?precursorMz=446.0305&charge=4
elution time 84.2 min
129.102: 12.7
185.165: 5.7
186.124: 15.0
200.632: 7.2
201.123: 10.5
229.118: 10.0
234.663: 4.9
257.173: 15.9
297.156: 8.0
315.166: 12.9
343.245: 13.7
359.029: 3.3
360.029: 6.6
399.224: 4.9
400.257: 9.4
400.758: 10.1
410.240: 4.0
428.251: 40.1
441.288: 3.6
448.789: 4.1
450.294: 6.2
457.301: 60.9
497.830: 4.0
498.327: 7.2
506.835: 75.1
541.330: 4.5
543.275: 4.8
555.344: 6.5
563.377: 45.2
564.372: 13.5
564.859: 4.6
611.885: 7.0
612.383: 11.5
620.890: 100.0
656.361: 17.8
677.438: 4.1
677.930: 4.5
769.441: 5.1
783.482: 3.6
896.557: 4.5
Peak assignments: 186.12 is b2; 201.12 is internal ID-CO; 229.12 is internal ID; 297.16 is b3-H2O; 315.17 is b3; 343.25 is y5++; 400.26 is a4; 400.76 is y6++; 410.24 is b4-H2O; 428.25 is b4; 448.79 is y7-NH3++; 457.30 is y7++; 497.83 is y8-H2O++; 506.84 is y8++; 541.33 is b5; 563.38 is y9++; 611.89 is y10-H2O++; 612.38 is y10-NH3++; 620.89 is y10++; 656.36 is b6; 677.44 is y11++; 769.44 is b7; 783.48 is y6-NH3
Potential peptides:
#1 GKEIIDLVLDRIRKL - high
Calculated mass: 1780.0935 Da
Precursor error: -0.3 ppm
Backbone bonds with an ion: 9 of 14

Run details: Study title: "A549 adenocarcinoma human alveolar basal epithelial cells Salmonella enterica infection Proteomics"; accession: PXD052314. The study's record names Escherichia coli and Homo sapiens. Recorded for this sample: strain: A549; material: cells. Undigested sample; no protease applied. Spectra from Orbitrap Exploris 480, fragmentation method HCD.